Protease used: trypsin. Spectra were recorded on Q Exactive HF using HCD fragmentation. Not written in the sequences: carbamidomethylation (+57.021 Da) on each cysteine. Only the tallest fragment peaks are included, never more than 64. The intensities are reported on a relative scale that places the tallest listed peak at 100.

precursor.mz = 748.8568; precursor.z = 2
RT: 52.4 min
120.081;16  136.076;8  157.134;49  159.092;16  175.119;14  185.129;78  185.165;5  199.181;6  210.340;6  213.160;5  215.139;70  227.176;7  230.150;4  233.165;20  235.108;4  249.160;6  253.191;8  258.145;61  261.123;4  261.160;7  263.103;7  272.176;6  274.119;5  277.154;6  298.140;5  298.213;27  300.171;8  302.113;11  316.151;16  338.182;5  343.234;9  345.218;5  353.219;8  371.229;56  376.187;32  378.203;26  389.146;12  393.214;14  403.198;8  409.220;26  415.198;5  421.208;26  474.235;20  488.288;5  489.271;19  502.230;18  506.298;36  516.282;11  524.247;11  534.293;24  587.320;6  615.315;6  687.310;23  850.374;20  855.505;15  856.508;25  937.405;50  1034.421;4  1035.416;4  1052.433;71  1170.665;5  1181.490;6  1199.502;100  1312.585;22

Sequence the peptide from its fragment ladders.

The 2+ precursor at m/z 748.8568 corresponds to a neutral mass of 1495.699 Da.

y series from the C-terminal end, starting value H2O + H+ (19.018):
y1 175.119: +156.101 = R
y2 338.182: +163.063 = Y
y3 409.220: +71.038 = A
y4 524.247: +115.027 = D
y5 687.310: +163.063 = Y
y6 850.374: +163.064 = Y
y7 937.405: +87.031 = S
y8 1052.433: +115.028 = D
y9 1199.502: +147.069 = F
y10 1312.585: +113.083 = L/I
End of the y ladder to MH+: 184.12 = a gap (could be A + L/I, in either order)

b series from the N-terminal end, starting value H+ (1.007):
b2 185.129: +184.122 = a gap (could be A + L/I, in either order)
b3 298.213: +113.084 = L/I

Partial sequence: <gap 184.122>LFDSYYDAYR. L stands for leucine or isoleucine, which have the same mass.

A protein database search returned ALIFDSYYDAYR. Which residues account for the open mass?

184.122 Da is AL, whose residues add up to 184.121.
The peptide's calculated mass is 1495.698 Da.

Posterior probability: 0.99
Interpreted peaks: 120.08 = imm F; 136.08 = imm Y; 157.13 = a2; 175.12 = y1; 185.13 = b2; 199.18 = internal LI-CO; 227.18 = internal LI; 233.17 = internal IF-CO; 235.11 = internal AY; 261.16 = internal IF; 263.10 = internal FD; 298.21 = b3; 338.18 = y2; 376.19 = internal IFD; 409.22 = y3; 489.27 = internal LIFD; 524.25 = y4; 687.31 = y5; 850.37 = y6; 937.41 = y7; 1034.42 = y8-H2O; 1035.42 = y8-NH3; 1052.43 = y8; 1181.49 = y9-H2O; 1199.50 = y9; 1312.59 = y10